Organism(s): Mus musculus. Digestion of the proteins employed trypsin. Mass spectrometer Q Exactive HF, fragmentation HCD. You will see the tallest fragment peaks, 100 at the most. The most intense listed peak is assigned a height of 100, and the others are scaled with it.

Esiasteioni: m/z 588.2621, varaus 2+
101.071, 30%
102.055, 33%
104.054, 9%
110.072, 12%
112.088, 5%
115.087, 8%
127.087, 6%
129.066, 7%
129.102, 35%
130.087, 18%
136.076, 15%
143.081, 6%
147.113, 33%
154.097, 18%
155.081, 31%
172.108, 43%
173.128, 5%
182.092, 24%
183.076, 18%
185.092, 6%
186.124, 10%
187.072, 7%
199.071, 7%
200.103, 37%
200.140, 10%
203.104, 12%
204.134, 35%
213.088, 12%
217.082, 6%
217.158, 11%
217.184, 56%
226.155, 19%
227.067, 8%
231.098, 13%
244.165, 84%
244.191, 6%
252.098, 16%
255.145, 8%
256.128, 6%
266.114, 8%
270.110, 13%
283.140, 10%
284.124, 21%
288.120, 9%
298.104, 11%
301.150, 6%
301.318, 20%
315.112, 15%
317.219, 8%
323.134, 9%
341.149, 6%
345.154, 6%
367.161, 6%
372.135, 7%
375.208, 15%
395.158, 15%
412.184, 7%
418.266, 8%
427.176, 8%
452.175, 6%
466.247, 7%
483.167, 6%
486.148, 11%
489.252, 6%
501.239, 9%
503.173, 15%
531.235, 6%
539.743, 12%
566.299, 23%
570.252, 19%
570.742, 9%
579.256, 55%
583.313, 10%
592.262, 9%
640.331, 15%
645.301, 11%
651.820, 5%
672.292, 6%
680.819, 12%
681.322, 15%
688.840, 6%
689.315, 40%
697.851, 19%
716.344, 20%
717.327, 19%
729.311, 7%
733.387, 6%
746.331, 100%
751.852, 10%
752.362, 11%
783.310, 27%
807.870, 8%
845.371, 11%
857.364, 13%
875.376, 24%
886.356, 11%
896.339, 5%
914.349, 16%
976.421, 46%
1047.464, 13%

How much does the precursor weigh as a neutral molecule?
The calculation (m/z − 1.00728) × 2 returns 1174.510 Da.

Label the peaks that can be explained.
y1 (147.113), y2 (244.165), y3 (375.208), y4 (489.252), y5 (592.262), y6 (689.315), y6(2+) (345.154), y7 (746.331), y8 (875.376), y9 (976.421), y10 (1047.464), b2 (200.103), b3 (301.150), y1-H2O (129.102), y1-NH3 (130.087), y2-H2O (226.155), y5-NH3(2+) (288.120), y6-NH3 (672.292), y7-NH3 (729.311), y8-H2O (857.364), b2-H2O (182.092), b2-NH3 (183.076), b3-H2O (283.140), b3-NH3 (284.124), b4-H2O (412.184), b8-H2O (783.310), b9-H2O (914.349), a1 (101.071), a2 (172.108), prec-H2O(2+) (579.256), int. GP-CO (127.087), int. GP (155.081), int. EG (187.072), int. TE-CO (203.104), int. TE-H2O (213.088), int. TE (231.098), int. PCN (315.112), int. GPCN (372.135), immonium E (102.055), immonium M (104.054)

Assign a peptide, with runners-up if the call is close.
QATEGPCNMPK [0.99]

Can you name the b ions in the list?
b2 and b3.

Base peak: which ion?
It is y7 at m/z 746.331: the last 7 residues (GPCNMPK), charge 1+.